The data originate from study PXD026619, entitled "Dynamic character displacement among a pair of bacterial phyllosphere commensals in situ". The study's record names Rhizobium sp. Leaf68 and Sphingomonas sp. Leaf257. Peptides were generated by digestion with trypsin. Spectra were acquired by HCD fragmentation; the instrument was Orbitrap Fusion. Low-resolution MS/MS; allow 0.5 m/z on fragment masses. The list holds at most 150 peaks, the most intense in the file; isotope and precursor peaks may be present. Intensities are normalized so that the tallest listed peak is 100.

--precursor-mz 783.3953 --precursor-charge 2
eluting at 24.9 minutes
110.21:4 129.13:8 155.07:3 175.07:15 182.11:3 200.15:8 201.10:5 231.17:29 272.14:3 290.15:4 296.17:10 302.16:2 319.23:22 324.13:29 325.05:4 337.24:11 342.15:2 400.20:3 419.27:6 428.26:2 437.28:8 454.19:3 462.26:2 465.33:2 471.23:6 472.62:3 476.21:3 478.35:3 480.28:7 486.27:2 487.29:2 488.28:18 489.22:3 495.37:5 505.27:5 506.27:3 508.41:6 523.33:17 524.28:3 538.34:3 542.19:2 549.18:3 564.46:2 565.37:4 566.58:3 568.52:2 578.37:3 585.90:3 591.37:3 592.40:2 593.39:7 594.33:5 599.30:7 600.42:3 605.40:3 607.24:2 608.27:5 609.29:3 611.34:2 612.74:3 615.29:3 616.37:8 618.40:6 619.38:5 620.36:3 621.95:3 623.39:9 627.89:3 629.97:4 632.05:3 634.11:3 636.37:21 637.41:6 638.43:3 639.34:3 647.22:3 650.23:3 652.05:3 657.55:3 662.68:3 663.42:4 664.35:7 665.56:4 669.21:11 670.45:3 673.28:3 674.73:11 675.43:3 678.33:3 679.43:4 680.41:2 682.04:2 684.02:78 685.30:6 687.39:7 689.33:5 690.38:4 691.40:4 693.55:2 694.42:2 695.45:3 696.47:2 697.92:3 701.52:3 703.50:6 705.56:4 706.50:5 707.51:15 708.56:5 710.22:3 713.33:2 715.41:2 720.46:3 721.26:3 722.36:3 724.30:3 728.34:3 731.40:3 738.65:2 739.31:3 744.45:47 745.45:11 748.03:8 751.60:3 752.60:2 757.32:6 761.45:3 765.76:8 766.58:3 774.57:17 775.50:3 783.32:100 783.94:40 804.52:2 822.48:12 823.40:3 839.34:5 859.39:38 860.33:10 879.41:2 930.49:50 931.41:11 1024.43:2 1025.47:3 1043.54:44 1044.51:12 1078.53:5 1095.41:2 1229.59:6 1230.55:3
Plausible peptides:
1. AKHWLAN[+0.9840]GAQPTDR | 99%
Mods: deamidation on N7
Precursor error: +0.9 ppm
Explained intensity: 49%
Observed mass: 1564.776 Da
Stretches of unproven order: P11-T12
Peaks accounted for: 175.07 is y1; 290.15 is y2; 488.28 is y4; 616.37 is y5; 687.39 is y6; 744.45 is y7; 859.39 is y8; 930.49 is y9; 1043.54 is y10; 1229.59 is y11; 684.02 is y12²⁺; 748.03 is y13²⁺; 200.15 is b2; 337.24 is b3; 523.33 is b4; 636.37 is b5; 707.51 is b6; 822.48 is b7; 879.41 is b8; 1078.53 is b10; 272.14 is y2-H2O; 471.23 is y4-NH3; 599.30 is y5-NH3; 182.11 is b2-H2O; 319.23 is b3-H2O; 505.27 is b4-H2O; 618.40 is b5-H2O; 804.52 is b7-H2O; 495.37 is a4; 679.43 is a6; 774.57 is precursor-H2O²⁺; 489.22 is y4 13C; 524.28 is b4 13C; 600.42 is y5-NH3 13C; 637.41 is b5 13C; 708.56 is b6 13C; 745.45 is y7 13C; 823.40 is b7 13C; 860.33 is y8 13C; 931.41 is y9 13C; 1044.51 is y10 13C; 1230.55 is y11 13C